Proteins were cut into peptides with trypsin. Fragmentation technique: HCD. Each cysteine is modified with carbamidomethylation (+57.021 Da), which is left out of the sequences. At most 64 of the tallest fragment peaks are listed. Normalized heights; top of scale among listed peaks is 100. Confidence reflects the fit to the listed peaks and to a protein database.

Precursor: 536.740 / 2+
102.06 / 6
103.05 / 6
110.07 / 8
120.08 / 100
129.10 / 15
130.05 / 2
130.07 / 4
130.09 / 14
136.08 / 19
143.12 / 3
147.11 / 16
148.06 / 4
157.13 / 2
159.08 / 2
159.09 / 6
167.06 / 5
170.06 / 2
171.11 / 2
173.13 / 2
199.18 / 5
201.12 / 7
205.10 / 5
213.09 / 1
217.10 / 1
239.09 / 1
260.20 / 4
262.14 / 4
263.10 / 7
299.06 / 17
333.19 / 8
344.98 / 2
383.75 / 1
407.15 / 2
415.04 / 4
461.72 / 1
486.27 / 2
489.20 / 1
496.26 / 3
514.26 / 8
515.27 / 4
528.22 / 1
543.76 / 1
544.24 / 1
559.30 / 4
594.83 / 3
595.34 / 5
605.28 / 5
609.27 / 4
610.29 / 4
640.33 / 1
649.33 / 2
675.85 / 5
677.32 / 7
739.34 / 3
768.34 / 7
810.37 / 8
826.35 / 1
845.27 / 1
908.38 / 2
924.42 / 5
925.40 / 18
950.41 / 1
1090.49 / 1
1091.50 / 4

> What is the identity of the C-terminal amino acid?
It is lysine (K).

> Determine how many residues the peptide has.
The peptide is 8 residues long.

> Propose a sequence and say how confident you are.
1. FN(deam)AENYWK, probability 0.99

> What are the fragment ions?
120.08: imm. F
136.08: imm. Y
925.40: y_7
147.11: y_1
129.10: y_1-H2O
130.09: y_1-NH3
333.19: y_2
810.37: y_6
263.10: b_2
102.06: imm. E
159.09: imm. W
610.29: y_4
739.34: y_5
496.26: y_3
407.15: int(ENY)
908.38: y_7-NH3
528.22: parent-NH3++

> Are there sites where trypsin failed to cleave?
None were missed.